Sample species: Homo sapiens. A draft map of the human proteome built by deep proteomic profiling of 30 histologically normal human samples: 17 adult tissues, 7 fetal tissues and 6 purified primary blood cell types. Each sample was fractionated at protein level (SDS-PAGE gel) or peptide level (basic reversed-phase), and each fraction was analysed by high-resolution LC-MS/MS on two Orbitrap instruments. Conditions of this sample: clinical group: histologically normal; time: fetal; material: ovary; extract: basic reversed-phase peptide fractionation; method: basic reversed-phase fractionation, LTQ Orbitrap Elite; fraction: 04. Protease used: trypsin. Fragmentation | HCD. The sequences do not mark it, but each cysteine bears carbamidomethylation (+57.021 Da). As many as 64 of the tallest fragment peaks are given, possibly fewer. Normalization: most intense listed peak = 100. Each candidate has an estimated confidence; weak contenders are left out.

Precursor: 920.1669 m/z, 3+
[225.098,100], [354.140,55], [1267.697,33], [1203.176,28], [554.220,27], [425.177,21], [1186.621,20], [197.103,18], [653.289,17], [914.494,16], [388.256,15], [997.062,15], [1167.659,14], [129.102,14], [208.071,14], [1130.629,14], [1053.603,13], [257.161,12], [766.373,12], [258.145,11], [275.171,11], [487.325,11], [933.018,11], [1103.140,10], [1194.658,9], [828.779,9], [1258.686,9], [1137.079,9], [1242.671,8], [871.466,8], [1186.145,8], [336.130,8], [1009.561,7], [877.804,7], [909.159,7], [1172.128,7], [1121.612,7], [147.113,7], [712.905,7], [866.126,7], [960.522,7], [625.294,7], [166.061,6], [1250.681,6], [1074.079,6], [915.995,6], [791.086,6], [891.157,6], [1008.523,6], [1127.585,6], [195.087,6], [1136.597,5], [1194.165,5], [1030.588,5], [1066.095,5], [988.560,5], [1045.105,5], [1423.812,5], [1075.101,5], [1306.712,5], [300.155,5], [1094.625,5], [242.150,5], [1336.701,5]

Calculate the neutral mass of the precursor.
Subtract 1.00728 from the m/z and multiply the result by 3: 2757.479 Da.

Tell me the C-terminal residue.
That is lysine (K).

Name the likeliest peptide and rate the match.
SHEAEVLKQLAEKREHEKEVLQK, probability 99%

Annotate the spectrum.
y1-18 (129.102); y1 (147.113); a2 (197.103); b2 (225.098); internal-QL (242.150); y2-18 (257.161); y2-17 (258.145); y2 (275.171); internal-AEV (300.155); b3-18 (336.130); b3 (354.140); y3 (388.256); b4 (425.177); y4 (487.325); b5 (554.220); a6 (625.294); b6 (653.289); b7 (766.373); y22^3 (891.157); p-17^3 (914.494); y15^2 (933.018); y16^2 (997.062); y17^2 (1053.603); y18-17^2 (1094.625); y18^2 (1103.140); b19-18^2 (1127.585); b19^2 (1136.597); y19^2 (1167.659); y20-18^2 (1194.165); y20-17^2 (1194.658); y20^2 (1203.176); b21^2 (1242.671); y21-18^2 (1258.686); y21^2 (1267.697); y11 (1423.812)